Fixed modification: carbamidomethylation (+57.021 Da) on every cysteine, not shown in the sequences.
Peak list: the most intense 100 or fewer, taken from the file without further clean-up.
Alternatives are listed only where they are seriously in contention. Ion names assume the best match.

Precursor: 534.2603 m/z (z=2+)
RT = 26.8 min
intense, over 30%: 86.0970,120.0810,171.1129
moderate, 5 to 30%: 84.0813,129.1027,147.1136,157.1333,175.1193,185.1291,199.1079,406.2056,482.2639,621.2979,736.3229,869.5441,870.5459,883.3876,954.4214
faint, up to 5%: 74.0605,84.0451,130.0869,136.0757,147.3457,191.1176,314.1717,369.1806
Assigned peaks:
175.1193 → y1 +R
406.2056 → y4 +SGS
621.2979 → y6 +SQ
736.3229 → y7 +D
883.3876 → y8 +F
954.4214 → y9 +A
185.1291 → b2 +IA
157.1333 → a2
84.0451 → imm. Q-NH3
86.0970 → imm. L/I
120.0810 → imm. F
Assignment: IAFDSQSGSR [99%]
Modifications: none
Bond coverage: 6 of 9
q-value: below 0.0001

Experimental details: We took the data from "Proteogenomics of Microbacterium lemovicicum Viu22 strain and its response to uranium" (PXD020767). Organism of origin: Microbacterium sp. LEw-1055. Experimental condition: strain: Viu22. The sample was digested using trypsin. Data were collected on Q Exactive HF.